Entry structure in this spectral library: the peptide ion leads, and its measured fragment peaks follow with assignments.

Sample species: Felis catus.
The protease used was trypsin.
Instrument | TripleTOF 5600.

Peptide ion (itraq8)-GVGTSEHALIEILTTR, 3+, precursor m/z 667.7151
110.070	616	Imm-H
175.119	434	y1+
201.181	307	?
305.215	314	cleaved tag
362.237	256	b1+
420.227	332	?
420.247	358	?
425.264	537	?
451.326	262	?
461.302	460	b2+
473.263	230	y4-NH3+
491.261	565	?
491.278	514	?
491.296	509	?
518.337	237	?
540.286	313	?
603.381	256	y5+
610.354	237	?
638.351	648	?
669.343	281	?
706.395	289	b5+
709.369	366	?
709.406	281	?
732.439	634	y6+
778.391	256	?
806.373	281	?
806.403	237	?
807.434	230	?
817.448	365	b6-H2O+
835.437	999	b6+
835.464	237	?
845.503	667	y7+
919.507	230	?
958.551	262	?
958.601	511	y8+
972.518	588	b7+
1030.655	485	?
1043.537	307	b8+
1123.588	307	?
1503.727	238	?
How sure: 99%

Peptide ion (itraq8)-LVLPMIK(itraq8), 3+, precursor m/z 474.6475
139.087	33	?
141.094	52	?
143.104	121	?
145.104	121	?
147.108	66	?
149.117	59	?
153.102	231	?
157.099	37	?
201.106	218	int. PM-CO
201.183	185	?
203.183	91	?
205.189	64	?
215.123	43	?
219.191	119	?
221.199	46	?
223.200	55	?
229.101	122	int. PM
304.226	101	?
305.209	153	?
305.221	47	?
390.287	52	?
390.301	108	a1+
404.276	46	?
417.301	76	?
418.294	999	b1+
451.319	397	y1+
452.310	32	?
489.369	106	a2+
516.376	45	?
517.361	662	b2+
518.354	38	?
518.374	56	?
564.377	63	?
564.401	179	y2+
602.458	35	a3+
630.445	354	b3+
632.398	82	?
695.425	71	?
695.451	98	y3+
792.502	62	y4+
How sure: 99%